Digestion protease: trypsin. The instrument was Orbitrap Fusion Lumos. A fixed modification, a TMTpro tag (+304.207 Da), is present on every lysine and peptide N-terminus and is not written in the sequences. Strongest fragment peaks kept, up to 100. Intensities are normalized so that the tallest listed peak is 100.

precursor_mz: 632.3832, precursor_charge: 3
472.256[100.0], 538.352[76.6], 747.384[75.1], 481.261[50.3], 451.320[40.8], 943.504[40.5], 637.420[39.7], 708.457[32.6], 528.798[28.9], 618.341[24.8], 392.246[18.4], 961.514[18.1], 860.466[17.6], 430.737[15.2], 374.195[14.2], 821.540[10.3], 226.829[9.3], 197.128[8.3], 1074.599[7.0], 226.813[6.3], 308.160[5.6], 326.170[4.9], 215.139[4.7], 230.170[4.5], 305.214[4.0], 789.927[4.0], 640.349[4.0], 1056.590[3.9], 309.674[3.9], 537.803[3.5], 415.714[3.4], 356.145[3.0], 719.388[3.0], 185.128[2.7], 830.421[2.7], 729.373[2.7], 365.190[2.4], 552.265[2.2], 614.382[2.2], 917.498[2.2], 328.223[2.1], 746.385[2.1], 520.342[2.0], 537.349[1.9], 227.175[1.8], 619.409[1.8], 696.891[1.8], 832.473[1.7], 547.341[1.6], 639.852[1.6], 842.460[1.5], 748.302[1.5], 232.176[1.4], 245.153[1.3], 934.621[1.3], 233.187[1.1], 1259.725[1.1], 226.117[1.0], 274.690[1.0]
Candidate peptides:
#1 SPEEITLLAVSK [99%]
Modified residues: only the fixed ones; Cleavages seen: 10 of 11; Order not shown by the fragments: P2-E3
Peaks accounted for: 185.128 internal-LA | 197.128 internal-IT-H2O | 215.139 internal-IT | 227.175 internal-LL | 305.214 tag ion | 328.223 internal-ITL | 356.145 internal-PEE | 392.246 b(1) | 451.320 y(1) | 520.342 y(2)-H2O | 538.352 y(2) | 618.341 b(3) | 619.409 y(3)-H2O | 637.420 y(3) | 708.457 y(4) | 719.388 a(4) | 729.373 b(4)-H2O | 747.384 b(4) | 821.540 y(5) | 832.473 a(5) | 842.460 b(5)-H2O | 860.466 b(5) | 934.621 y(6) | 943.504 b(6)-H2O | 961.514 b(6) | 1056.590 b(7)-H2O | 1074.599 b(7)